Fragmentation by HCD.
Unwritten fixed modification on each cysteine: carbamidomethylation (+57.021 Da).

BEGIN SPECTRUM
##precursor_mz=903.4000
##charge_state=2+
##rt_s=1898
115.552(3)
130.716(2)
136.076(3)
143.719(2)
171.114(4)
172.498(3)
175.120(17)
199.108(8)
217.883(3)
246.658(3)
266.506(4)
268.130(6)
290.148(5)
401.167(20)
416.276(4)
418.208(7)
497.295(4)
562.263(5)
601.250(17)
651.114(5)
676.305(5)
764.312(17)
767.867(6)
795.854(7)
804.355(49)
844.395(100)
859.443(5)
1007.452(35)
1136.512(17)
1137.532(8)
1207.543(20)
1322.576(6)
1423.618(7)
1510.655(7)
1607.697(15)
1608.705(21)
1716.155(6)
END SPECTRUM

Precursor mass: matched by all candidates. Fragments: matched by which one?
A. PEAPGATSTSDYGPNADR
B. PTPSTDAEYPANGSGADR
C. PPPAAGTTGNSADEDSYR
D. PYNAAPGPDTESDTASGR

Best fit: B

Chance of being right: 99%
Fragment annotation:
844.395 y9
804.355 y16++
1007.452 y10
1608.705 y16 13C
1207.543 y12
401.167 internal PSTD
601.250 internal PSTDAE
1136.512 y11
175.120 y1
1607.697 y16
199.108 b2
418.208 y4
795.854 y16-NH3++
1510.655 y15
1423.618 y14
1322.576 y13
562.263 y6
676.305 y7
290.148 y2
171.114 a2
136.076 imm. Y